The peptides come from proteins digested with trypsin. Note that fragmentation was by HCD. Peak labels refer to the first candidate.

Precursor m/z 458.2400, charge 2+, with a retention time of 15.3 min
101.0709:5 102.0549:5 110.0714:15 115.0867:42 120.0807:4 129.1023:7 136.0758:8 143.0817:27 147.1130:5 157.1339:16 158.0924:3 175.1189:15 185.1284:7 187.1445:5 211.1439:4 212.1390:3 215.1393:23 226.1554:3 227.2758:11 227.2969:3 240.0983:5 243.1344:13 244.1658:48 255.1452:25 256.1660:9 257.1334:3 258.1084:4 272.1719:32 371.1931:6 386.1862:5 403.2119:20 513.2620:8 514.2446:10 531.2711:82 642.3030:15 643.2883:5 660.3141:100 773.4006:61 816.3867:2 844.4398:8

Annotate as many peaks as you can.
imm Q 101.0709 | imm E 102.0549 | a2 115.0867 | b2 143.0817 | int(AL-28) 157.1339 | y1-17 158.0924 | y1 175.1189 | int(AL) 185.1284 | int(LE-28) 215.1393 | int(EQ-18) 240.0983 | int(LE) 243.1344 | y2-17 255.1452 | b3 256.1660 | int(EQ) 258.1084 | y2 272.1719 | int(LEQ) 371.1931 | y3-17 386.1862 | y3 403.2119 | b5 513.2620 | y4-17 514.2446 | y4 531.2711 | y5-18 642.3030 | y5-17 643.2883 | y5 660.3141 | y6 773.4006 | y7 844.4398

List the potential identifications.
1. AALEQMPR (prob. 99%)

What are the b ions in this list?
b2, b3 and b5.

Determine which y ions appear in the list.
y1, y2, y3, y4, y5, y6 and y7.